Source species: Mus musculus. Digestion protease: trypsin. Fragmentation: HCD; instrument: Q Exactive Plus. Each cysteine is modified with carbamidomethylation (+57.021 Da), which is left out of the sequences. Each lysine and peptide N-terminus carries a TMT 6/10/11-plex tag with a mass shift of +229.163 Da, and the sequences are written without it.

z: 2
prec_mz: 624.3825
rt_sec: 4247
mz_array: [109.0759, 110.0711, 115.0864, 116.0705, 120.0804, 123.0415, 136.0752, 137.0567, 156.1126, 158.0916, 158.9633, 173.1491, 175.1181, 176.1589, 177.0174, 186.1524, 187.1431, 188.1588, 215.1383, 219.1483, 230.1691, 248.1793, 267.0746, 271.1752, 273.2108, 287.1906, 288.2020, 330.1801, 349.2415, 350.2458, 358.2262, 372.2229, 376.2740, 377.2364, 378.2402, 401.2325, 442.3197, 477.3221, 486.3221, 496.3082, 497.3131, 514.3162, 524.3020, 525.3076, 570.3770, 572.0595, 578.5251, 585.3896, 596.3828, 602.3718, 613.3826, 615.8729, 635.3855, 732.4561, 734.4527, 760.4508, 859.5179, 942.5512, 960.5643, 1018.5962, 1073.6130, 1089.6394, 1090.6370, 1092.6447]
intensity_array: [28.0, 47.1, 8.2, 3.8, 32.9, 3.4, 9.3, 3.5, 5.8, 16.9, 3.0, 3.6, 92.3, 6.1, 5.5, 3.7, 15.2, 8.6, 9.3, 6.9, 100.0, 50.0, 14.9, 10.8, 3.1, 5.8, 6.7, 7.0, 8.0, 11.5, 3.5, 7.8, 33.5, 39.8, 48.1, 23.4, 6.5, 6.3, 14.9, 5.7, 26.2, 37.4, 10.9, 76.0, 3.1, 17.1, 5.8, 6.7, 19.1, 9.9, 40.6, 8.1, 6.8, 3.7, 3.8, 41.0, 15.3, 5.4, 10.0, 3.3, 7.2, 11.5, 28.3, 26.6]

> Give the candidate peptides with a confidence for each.
GNIVFVTLR
Probability correct: 0.99

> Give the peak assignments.
y1 +R: 175.1181
y2 +L: 288.2020
y5 +FVT: 635.3855
y6 +V: 734.4527
b1 +G: 287.1906
b2 +N: 401.2325
b3 +I: 514.3162
b4 +V: 613.3826
b5 +F: 760.4508
b6 +V: 859.5179
b7 +T: 960.5643
y1-NH3: 158.0916
y2-NH3: 271.1752
y3-NH3: 372.2229
b3-H2O: 496.3082
b7-H2O: 942.5512
a3: 486.3221
a4: 585.3896
a5: 732.4561
parent-NH3 2+: 615.8729
F immonium: 120.0804
tag ion: 230.1691

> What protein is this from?
WD repeat-containing protein 3 (Wdr3, Q8BHB4), residues 24 to 32.

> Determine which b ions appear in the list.
b1, b2, b3, b4, b5, b6 and b7.

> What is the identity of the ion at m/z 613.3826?
Peak m/z 613.3826 -> b4: the first 4 residues (GNIV), charge 1+.

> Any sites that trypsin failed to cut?
No site was missed.